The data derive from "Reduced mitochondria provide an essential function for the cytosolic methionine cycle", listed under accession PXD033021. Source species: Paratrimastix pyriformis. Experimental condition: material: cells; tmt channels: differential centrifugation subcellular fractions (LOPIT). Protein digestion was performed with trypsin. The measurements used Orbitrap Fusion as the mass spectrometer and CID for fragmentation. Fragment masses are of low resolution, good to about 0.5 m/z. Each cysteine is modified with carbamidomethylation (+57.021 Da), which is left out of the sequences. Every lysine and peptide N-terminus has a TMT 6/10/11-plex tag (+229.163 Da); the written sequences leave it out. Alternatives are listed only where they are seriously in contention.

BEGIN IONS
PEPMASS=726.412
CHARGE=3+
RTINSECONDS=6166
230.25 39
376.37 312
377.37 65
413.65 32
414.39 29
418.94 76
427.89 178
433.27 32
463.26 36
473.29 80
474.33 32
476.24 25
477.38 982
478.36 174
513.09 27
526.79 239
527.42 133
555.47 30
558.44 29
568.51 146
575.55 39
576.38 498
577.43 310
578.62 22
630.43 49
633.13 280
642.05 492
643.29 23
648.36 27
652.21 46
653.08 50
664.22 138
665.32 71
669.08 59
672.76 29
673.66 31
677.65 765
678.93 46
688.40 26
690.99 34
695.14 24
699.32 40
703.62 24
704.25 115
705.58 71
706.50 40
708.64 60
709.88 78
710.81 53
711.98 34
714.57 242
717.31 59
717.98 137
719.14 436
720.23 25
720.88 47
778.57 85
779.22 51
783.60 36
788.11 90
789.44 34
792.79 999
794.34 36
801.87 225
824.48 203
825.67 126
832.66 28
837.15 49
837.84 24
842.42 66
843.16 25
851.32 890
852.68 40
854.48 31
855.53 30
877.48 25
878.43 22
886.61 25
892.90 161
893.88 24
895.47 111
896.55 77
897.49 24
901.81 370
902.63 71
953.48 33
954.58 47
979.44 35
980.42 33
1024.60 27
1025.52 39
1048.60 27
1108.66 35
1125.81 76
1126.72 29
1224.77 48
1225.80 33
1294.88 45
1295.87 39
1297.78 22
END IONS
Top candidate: ESIASHVVTEATFVTK, probability 99%
Mods: only the fixed ones | Calculated mass: 2176.2145 Da | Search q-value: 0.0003 | Residues whose order the peaks leave open: E1-A4, T12-F13
Ion assignments:
376.37,y1+
377.37,y1+ isotope
427.89,b6++
477.38,y2+
478.36,y2+ isotope
526.79,b8++
568.51,b9-H2O++
576.38,y3+
630.43,b4+
633.13,b10-H2O++
642.05,b10++
677.65,b11++
717.31,b5+
719.14,b12-H2O++
801.87,b13++
824.48,y5+
825.67,y5+ isotope
851.32,b14++
854.48,b6+
877.48,y6-H2O+
892.90,b15-H2O++ or b15-NH3++
895.47,y6+
896.55,y6+ isotope
901.81,b15++
953.48,b7+
1024.60,y7+
1224.77,y9+
1225.80,y9+ isotope